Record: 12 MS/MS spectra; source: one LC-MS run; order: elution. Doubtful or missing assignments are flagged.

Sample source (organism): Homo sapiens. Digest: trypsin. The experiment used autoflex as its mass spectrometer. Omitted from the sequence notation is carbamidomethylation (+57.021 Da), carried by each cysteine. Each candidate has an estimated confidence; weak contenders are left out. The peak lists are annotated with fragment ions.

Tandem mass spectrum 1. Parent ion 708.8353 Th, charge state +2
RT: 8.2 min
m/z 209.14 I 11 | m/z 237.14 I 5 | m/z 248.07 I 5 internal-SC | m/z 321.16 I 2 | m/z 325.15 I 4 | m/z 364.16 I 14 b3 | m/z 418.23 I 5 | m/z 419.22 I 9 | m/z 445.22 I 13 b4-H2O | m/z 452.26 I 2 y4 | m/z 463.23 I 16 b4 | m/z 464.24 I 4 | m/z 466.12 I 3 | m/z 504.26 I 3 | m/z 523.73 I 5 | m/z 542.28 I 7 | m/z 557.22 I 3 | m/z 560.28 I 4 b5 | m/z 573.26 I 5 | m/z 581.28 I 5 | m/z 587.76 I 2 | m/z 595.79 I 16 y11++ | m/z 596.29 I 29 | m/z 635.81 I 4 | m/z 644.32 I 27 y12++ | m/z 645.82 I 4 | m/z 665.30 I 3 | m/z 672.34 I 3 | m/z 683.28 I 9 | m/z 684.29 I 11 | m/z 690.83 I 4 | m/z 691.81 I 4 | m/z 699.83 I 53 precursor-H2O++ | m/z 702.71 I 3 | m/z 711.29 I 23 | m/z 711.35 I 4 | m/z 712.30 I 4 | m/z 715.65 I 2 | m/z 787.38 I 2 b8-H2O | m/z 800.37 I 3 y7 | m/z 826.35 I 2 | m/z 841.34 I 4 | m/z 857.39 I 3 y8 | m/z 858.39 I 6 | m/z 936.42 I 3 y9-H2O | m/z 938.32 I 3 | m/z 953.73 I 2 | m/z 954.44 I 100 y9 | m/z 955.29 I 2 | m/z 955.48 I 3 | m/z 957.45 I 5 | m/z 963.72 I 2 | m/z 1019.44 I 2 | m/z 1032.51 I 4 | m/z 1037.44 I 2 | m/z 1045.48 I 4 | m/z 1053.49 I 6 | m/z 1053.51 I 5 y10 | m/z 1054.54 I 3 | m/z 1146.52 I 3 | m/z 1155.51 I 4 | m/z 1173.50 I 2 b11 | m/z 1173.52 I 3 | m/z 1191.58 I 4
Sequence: EPHVPGTSCAHPK
How sure: 99%
Calculated mass: 1415.6616 Da | Share of listed intensity explained: 52% | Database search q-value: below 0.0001

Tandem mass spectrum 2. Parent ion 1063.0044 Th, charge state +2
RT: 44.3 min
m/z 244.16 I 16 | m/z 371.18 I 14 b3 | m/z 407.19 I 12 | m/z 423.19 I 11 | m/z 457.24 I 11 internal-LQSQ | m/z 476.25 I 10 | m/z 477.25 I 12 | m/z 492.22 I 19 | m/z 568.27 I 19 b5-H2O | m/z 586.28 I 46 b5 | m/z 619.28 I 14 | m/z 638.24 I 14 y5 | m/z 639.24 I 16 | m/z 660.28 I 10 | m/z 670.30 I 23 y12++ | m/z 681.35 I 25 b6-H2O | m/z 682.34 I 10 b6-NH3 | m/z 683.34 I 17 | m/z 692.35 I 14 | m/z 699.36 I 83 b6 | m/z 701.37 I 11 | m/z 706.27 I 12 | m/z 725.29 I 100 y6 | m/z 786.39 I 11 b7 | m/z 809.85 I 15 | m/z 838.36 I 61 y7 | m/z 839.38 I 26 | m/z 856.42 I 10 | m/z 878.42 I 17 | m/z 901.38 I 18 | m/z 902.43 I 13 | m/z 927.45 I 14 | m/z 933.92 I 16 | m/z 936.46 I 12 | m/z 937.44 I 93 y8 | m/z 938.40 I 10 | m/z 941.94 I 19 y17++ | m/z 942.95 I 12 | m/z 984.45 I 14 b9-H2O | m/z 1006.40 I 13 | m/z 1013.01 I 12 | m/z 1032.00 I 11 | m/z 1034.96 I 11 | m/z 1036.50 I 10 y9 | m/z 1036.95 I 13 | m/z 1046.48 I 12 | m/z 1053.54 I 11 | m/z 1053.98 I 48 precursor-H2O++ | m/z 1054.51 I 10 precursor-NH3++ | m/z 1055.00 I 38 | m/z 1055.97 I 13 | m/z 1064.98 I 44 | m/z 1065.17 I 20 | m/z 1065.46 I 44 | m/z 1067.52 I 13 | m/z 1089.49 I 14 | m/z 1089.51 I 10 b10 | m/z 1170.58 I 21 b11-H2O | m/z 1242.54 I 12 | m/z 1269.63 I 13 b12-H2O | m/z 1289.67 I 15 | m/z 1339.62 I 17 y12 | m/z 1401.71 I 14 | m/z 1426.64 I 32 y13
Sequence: ELQSQISDTSVVLSM[+15.9949]DNSR
How sure: 90%
Calculated mass: 2124.0005 Da | Share of listed intensity explained: 52% | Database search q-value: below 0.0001

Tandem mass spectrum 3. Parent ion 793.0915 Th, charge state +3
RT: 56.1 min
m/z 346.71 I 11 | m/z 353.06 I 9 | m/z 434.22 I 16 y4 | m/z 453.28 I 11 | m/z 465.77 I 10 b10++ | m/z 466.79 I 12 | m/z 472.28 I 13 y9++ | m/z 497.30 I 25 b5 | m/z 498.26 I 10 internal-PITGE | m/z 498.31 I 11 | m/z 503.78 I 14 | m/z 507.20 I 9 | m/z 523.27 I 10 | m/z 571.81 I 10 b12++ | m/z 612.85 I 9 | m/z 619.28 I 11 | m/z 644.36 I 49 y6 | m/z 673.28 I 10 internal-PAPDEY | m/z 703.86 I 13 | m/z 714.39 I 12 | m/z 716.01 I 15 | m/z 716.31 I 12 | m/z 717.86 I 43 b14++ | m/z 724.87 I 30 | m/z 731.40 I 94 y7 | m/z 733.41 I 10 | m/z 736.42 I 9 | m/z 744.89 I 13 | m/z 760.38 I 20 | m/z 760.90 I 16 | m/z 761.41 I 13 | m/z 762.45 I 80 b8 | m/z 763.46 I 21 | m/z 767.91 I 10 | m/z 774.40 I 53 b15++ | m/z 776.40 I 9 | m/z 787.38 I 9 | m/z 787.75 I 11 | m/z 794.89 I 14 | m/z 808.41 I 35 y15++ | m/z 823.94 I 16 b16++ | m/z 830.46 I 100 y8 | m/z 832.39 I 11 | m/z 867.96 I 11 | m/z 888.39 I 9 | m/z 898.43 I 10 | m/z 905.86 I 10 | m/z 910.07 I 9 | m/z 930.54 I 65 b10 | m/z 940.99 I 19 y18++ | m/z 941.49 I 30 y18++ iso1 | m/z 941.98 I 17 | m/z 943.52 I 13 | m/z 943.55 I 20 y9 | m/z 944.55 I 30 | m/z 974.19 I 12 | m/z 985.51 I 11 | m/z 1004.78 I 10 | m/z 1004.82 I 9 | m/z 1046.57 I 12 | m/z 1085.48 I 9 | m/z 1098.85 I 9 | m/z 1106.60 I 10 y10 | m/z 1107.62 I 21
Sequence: ASKPLPPAPAPDEYLVSPITGEK
How sure: 90%
Calculated mass: 2376.2577 Da | Share of listed intensity explained: 56% | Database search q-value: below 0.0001

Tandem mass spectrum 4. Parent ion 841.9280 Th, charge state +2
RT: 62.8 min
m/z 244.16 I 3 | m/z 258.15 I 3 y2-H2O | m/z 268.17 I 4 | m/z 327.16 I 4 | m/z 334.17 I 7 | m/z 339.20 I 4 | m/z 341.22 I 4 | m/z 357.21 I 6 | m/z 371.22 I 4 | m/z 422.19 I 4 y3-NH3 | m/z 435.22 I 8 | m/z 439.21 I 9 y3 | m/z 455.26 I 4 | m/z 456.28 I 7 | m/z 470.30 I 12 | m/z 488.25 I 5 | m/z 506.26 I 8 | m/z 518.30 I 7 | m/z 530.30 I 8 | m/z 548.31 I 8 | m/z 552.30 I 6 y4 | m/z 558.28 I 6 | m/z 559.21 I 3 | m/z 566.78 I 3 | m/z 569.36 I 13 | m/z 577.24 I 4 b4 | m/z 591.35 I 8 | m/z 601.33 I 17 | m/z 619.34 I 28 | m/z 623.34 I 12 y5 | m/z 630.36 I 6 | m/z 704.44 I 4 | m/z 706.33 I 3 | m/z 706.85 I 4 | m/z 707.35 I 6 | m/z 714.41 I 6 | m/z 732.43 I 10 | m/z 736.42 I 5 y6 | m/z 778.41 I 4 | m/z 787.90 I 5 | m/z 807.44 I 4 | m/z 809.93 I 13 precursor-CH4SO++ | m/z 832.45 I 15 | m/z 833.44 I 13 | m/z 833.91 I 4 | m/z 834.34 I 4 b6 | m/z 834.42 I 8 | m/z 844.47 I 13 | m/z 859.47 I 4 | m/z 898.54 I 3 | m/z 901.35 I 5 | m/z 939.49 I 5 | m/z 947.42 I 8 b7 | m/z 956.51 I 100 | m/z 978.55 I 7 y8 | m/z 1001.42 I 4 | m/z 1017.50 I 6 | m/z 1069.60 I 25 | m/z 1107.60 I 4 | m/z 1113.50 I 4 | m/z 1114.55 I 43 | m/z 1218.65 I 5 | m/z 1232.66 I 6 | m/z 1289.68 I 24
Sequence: M[+15.9949]KDWQEIIALYEK
How sure: 90%
Calculated mass: 1681.8385 Da | Share of listed intensity explained: 13% | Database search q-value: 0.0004

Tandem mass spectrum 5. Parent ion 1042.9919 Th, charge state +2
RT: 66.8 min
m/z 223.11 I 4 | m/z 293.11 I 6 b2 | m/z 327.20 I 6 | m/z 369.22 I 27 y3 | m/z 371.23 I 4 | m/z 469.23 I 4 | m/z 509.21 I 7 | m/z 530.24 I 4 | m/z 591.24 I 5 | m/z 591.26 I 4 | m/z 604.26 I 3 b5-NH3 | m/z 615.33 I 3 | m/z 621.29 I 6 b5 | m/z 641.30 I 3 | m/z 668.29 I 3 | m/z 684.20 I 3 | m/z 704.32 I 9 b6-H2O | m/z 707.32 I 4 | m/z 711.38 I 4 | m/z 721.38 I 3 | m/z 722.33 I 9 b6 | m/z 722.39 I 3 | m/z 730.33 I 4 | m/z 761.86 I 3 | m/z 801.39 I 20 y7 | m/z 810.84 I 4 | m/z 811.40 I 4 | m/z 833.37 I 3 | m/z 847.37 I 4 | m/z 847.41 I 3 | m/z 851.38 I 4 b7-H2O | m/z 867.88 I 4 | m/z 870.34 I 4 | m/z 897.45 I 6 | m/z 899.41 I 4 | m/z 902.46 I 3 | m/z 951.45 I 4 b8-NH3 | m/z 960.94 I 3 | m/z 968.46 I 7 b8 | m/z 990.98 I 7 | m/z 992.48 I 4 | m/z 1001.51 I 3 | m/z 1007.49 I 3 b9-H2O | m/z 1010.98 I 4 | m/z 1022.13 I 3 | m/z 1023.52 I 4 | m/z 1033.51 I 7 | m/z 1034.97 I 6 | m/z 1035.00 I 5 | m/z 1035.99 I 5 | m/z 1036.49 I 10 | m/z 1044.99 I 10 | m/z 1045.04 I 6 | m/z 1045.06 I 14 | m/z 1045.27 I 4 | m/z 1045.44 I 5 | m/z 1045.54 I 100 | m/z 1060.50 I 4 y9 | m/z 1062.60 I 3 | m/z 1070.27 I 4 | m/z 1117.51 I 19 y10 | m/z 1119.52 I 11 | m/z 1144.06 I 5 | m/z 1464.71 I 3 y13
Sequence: YETNLTFVGCVGM[+15.9949]LDPPR
How sure: 90%
Calculated mass: 2083.9707 Da | Share of listed intensity explained: 27% | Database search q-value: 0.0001

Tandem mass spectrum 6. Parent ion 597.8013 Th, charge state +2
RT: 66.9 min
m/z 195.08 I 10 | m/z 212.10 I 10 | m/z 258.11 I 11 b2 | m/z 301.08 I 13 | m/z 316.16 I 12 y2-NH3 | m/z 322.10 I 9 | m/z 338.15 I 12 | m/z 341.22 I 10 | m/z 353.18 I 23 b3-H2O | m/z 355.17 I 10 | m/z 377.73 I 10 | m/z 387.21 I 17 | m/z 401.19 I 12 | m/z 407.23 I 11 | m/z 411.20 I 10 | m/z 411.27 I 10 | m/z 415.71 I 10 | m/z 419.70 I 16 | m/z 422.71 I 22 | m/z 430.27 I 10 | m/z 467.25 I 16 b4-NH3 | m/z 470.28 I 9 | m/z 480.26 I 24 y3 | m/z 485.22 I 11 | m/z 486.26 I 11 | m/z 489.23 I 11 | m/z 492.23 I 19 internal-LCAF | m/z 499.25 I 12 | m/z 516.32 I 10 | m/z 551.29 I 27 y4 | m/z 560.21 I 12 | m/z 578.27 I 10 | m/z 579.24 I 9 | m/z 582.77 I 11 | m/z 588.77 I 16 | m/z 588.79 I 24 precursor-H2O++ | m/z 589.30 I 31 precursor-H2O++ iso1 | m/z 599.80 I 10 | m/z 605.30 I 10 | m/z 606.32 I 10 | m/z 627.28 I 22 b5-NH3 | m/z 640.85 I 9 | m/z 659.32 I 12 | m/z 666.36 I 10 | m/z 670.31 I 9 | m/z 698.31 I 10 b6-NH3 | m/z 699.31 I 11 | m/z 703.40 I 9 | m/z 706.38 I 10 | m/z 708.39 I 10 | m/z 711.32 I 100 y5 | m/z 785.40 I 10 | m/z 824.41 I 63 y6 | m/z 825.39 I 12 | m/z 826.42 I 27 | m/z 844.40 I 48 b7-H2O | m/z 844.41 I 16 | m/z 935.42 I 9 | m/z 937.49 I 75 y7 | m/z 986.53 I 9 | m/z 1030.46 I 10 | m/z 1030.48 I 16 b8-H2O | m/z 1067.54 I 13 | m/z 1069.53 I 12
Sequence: QELLCAFWK
How sure: 99%
Calculated mass: 1193.5903 Da | Share of listed intensity explained: 48% | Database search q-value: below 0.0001

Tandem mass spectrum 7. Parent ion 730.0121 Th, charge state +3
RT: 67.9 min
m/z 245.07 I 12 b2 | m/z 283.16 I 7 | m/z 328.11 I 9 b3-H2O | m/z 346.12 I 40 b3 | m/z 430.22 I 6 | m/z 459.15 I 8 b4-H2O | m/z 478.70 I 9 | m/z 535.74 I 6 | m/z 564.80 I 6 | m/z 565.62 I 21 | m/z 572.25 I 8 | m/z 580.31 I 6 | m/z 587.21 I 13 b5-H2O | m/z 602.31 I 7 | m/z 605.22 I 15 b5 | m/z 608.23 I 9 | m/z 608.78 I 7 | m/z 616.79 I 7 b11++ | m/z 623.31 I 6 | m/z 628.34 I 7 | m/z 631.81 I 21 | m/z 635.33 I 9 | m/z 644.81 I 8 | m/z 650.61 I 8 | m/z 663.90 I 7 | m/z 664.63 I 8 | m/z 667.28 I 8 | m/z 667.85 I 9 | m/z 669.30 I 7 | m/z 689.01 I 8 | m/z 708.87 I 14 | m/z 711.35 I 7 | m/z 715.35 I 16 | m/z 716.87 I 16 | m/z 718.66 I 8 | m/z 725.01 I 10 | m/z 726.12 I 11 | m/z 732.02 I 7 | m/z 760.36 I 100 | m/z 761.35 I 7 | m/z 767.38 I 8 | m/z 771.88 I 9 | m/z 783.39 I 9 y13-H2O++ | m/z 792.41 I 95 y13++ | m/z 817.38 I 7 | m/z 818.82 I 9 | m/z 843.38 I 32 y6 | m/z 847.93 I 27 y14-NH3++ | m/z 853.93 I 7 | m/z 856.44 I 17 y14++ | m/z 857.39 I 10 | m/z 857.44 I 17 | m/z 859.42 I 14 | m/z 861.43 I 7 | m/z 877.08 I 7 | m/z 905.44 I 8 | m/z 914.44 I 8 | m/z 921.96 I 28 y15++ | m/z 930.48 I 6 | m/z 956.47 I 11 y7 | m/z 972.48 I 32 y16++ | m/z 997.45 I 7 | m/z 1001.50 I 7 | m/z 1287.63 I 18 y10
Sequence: DETMQPAKPSFLEYFEQK
How sure: 90%
Calculated mass: 2187.0194 Da | Share of listed intensity explained: 42% | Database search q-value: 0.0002

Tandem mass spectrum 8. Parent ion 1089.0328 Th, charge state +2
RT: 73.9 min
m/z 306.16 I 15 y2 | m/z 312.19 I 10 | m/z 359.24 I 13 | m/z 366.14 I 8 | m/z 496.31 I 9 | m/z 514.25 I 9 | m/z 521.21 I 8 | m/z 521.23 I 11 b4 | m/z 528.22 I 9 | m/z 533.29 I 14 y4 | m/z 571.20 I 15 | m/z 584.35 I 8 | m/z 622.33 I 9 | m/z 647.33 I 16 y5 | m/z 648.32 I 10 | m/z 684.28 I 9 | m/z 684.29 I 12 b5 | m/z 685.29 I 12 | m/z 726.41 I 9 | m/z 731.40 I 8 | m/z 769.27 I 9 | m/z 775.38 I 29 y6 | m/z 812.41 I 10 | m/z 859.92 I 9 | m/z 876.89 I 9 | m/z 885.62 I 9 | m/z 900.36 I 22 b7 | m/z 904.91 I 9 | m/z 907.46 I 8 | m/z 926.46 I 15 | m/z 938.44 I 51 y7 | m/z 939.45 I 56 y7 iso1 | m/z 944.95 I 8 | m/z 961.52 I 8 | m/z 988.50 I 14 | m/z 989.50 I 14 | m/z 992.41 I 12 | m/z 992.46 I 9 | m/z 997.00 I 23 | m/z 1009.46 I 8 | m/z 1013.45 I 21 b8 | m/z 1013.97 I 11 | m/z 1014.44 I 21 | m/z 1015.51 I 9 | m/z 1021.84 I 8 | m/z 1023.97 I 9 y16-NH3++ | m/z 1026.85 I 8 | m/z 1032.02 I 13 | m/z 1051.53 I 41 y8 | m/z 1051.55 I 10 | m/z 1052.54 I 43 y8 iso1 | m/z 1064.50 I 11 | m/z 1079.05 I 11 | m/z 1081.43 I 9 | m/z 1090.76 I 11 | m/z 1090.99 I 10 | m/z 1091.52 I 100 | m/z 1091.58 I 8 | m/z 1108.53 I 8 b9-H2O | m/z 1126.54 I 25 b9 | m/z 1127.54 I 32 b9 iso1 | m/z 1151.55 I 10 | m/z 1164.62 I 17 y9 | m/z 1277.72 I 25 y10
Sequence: IDYEYSELILYQNQVMR
How sure: 99%
Calculated mass: 2176.0511 Da | Share of listed intensity explained: 44% | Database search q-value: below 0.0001

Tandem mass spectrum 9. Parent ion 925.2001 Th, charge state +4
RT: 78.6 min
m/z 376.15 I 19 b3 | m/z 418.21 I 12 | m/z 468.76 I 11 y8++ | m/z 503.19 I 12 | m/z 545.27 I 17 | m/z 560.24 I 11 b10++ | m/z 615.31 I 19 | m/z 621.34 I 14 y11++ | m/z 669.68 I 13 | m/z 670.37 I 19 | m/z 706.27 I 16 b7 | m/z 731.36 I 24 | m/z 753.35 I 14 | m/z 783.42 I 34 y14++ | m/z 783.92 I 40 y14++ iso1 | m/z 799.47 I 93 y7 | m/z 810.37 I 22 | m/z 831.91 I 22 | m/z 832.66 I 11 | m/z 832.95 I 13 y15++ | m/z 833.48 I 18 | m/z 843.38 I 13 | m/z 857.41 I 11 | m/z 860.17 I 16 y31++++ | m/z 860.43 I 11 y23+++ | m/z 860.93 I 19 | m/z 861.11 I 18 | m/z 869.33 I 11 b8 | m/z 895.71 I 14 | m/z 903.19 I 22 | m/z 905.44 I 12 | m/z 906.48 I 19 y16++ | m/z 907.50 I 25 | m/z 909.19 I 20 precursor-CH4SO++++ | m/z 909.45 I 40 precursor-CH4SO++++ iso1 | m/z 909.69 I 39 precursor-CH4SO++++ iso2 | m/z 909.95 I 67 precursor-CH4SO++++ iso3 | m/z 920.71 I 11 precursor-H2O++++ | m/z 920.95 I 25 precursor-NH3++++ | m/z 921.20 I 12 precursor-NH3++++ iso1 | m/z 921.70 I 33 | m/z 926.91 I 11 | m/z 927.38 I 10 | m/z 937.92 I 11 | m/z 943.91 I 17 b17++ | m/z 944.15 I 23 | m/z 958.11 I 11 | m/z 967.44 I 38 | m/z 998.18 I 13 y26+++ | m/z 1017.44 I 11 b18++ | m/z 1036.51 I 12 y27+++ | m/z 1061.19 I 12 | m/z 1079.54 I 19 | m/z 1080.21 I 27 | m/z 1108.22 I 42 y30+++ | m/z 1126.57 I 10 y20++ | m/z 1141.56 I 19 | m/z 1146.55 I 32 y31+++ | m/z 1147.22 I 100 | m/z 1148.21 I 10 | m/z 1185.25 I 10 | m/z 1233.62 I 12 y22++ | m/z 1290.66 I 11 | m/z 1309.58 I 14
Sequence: M[+15.9949]LDSGADYLHLDVMDGHFVPNITFGHPVVESLR
How sure: 90%
Calculated mass: 3696.7705 Da | Share of listed intensity explained: 49% | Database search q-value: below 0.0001

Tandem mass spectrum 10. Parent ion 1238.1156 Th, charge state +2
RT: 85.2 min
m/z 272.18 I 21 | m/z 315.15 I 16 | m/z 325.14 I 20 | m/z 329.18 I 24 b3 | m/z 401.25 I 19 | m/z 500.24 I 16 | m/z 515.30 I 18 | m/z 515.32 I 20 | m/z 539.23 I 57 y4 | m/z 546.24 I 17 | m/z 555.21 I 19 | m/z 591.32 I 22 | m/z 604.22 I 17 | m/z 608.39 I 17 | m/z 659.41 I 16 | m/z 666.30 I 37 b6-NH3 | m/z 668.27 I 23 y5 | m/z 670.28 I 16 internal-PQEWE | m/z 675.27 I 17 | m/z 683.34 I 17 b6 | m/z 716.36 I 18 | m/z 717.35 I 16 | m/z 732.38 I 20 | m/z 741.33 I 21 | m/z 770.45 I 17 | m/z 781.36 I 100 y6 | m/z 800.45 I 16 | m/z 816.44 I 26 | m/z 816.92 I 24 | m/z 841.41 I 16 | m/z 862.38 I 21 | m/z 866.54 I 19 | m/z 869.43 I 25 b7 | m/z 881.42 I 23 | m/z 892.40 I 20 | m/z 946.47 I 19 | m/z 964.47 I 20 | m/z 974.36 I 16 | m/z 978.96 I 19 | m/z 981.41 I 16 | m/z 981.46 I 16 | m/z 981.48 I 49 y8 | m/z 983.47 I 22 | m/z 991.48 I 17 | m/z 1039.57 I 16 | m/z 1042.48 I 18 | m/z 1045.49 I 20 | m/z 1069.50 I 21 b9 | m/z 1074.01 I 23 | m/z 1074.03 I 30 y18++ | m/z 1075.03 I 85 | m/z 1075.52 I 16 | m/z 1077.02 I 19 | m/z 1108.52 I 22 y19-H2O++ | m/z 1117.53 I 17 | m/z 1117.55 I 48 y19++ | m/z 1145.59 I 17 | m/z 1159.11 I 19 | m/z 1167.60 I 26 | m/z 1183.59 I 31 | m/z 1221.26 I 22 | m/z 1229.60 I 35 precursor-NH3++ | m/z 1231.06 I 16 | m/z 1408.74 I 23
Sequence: IQSPQEWEAIQALTVLETCMK
How sure: 90%
Calculated mass: 2474.2185 Da | Share of listed intensity explained: 33% | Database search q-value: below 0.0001

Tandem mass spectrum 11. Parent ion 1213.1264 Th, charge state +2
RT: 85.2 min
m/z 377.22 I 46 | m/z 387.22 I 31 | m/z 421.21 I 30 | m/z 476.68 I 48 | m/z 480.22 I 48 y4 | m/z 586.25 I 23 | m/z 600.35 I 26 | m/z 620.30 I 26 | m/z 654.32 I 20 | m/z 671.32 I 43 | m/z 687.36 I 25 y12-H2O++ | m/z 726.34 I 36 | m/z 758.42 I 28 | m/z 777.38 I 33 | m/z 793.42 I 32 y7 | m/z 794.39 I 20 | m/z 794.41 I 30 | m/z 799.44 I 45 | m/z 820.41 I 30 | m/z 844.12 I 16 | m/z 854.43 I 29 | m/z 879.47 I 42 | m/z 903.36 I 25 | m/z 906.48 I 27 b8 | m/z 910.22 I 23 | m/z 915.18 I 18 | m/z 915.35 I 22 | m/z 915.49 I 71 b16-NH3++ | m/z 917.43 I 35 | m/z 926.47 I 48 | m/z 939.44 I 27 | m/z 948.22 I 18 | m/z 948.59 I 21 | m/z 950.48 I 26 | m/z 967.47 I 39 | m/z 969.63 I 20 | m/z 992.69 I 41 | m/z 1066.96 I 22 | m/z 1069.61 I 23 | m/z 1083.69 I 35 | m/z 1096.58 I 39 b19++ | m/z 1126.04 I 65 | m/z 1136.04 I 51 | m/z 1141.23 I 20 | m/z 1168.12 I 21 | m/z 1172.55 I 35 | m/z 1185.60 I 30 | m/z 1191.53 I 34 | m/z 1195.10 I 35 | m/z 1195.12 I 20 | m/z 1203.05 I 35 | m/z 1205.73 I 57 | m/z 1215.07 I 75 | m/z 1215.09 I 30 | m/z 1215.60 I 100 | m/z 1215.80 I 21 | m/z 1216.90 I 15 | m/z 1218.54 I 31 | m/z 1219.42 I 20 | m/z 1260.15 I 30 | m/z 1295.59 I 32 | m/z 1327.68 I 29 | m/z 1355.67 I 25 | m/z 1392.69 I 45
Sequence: YLVSLGCIKPLCDLLTVMDSK
How sure: 60%
Also possible: anything else, 40%

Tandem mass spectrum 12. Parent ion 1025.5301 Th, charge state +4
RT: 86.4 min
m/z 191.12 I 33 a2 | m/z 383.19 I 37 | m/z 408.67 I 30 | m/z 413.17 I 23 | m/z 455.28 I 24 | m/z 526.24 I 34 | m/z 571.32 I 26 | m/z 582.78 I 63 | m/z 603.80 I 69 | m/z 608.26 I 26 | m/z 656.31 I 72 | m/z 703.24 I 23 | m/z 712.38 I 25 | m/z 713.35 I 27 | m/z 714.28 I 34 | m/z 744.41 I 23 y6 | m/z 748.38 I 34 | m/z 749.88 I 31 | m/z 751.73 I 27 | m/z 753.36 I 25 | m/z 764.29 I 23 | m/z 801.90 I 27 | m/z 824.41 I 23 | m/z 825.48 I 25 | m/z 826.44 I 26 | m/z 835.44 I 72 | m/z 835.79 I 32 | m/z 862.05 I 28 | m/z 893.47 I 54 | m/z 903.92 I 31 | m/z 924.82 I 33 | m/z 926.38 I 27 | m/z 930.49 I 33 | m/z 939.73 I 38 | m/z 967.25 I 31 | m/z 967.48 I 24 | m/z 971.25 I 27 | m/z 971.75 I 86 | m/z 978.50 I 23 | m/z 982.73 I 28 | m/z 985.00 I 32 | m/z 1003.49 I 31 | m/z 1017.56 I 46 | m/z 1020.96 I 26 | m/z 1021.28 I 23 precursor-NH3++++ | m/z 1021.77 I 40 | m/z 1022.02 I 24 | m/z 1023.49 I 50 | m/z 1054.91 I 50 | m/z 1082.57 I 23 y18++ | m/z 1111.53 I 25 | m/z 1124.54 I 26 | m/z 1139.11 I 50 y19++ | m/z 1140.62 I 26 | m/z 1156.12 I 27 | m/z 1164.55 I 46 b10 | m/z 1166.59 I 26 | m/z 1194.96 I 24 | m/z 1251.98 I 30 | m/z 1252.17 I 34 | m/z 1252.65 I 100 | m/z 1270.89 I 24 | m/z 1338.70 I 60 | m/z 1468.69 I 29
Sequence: FAQQMCTALLFLATPELSIIHCDLKPENILLCNPK
How sure: 60%
Also possible: anything else, 40%